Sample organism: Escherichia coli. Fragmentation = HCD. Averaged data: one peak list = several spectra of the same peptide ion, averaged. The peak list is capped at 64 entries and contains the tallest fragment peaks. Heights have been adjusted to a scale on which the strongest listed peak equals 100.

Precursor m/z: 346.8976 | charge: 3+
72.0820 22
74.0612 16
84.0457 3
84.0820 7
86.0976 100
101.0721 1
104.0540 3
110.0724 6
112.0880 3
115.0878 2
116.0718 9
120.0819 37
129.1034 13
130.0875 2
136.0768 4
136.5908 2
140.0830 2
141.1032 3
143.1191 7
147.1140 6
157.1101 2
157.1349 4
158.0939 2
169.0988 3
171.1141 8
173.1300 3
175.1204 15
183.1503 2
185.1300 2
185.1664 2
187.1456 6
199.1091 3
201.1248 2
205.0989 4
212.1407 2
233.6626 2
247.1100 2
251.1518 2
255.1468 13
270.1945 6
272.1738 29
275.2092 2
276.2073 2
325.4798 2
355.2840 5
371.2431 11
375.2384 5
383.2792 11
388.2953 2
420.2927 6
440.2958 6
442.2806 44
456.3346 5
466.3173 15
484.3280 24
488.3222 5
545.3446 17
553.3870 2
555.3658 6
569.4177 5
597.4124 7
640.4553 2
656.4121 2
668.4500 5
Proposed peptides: {"RLITIAVPR": "99%"}
Mods: none | Monoisotopic mass: 1037.6709 Da | Organism: Escherichia coli | Order not shown by the fragments: R1-L2
Matched peaks:
72.0820 22 imm(V)
74.0612 16 imm(T)
84.0457 3 ?
84.0820 7 ?
86.0976 100 imm(L/I)
101.0721 1 ?
104.0540 3 ?
110.0724 6 ?
112.0880 3 imm(R-NH3)
115.0878 2 ?
116.0718 9 ?
120.0819 37 ?
129.1034 13 ?
130.0875 2 ?
136.0768 4 ?
136.5908 2 y2²⁺
140.0830 2 ?
141.1032 3 ?
143.1191 7 int(AV-CO)
147.1140 6 ?
157.1101 2 y1-H2O
157.1349 4 int(IA-CO)
158.0939 2 y1-NH3
169.0988 3 ?
171.1141 8 int(AV)
173.1300 3 ?
175.1204 15 y1
183.1503 2 ?
185.1300 2 int(IA)
185.1664 2 ?
187.1456 6 ?
199.1091 3 ?
201.1248 2 ?
205.0989 4 ?
212.1407 2 ?
233.6626 2 b4-H2O²⁺
247.1100 2 ?
251.1518 2 ?
255.1468 13 y2-NH3
270.1945 6 b2
272.1738 29 y2
275.2092 2 ?
276.2073 2 ?
325.4798 2 ?
355.2840 5 a3
371.2431 11 y3
375.2384 5 ?
383.2792 11 b3
388.2953 2 ?
420.2927 6 ?
440.2958 6 ?
442.2806 44 y4
456.3346 5 a4
466.3173 15 b4-H2O
484.3280 24 b4
488.3222 5 ?
545.3446 17 ?
553.3870 2 ?
555.3658 6 y5
569.4177 5 a5
597.4124 7 b5
640.4553 2 a6
656.4121 2 y6
668.4500 5 b6